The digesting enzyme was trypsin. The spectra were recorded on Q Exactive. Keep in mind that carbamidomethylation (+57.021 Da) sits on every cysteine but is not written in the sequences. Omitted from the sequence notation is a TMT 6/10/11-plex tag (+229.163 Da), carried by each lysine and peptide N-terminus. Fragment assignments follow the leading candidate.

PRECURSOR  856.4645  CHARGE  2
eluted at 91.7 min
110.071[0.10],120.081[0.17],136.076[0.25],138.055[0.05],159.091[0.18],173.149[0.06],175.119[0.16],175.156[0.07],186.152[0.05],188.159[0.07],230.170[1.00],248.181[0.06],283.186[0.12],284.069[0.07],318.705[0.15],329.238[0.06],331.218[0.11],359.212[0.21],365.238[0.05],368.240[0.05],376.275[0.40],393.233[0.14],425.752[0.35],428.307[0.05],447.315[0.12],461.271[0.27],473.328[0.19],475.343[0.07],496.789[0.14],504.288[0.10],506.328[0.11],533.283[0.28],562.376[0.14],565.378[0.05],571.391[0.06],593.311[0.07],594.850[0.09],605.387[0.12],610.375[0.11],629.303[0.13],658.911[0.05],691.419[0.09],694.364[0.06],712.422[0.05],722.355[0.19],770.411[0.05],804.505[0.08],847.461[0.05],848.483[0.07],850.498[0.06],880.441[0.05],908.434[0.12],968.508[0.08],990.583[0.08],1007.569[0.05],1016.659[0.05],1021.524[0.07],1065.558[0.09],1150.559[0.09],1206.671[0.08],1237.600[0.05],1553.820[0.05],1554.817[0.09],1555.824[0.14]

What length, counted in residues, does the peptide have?
Residues: 10.

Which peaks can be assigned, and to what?
120.081 [immonium F], 159.091 [immonium W], 230.170 [intact tag], 331.218 [a1], 359.212 [b1], 376.275 [y1], 475.343 [y2], 562.376 [y3], 593.311 [b3], 691.419 [y4], 694.364 [a4], 722.355 [b4], 804.505 [y5], 847.461 [parent-H2O++], 880.441 [a5], 908.434 [b5], 990.583 [y6], 1021.524 [b6], 1150.559 [b7], 1237.600 [b8]

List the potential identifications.
* EFSEWLESVK - highly likely

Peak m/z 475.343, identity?
m/z 475.343 is assigned as y2, that is, the last 2 residues (VK), charge 1+.

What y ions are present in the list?
y1, y2, y3, y4, y5 and y6.

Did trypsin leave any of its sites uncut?
None.